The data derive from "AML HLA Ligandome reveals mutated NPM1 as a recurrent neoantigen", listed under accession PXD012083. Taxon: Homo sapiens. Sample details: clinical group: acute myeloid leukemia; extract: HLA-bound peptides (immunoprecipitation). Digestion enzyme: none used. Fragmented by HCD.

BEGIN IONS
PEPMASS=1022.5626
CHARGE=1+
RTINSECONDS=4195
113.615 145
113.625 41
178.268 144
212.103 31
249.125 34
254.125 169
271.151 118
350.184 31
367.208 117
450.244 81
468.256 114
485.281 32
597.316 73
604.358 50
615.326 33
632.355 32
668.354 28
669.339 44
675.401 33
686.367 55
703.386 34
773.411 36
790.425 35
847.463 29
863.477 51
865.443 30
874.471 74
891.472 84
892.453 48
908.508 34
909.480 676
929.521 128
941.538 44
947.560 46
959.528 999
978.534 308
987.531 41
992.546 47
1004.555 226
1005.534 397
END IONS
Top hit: NRLTFASTL (0.99)
PTMs: none
Calculated monoisotopic mass: 1021.5556 Da
Precursor mass error: -0.3 ppm
Matched intensity: 27%
Bonds covered: 7 of 8
Order not fixed by the main ion series: L3-T4
Peak assignments:
mz,ion
908.508,y8
271.151,b2
485.281,b4
632.355,b5
703.386,b6
790.425,b7
891.472,b8
468.256,b4-NH3
615.326,b5-NH3
686.367,b6-NH3
604.358,a5
863.477,a8
1004.555,prec-H2O
1005.534,prec-NH3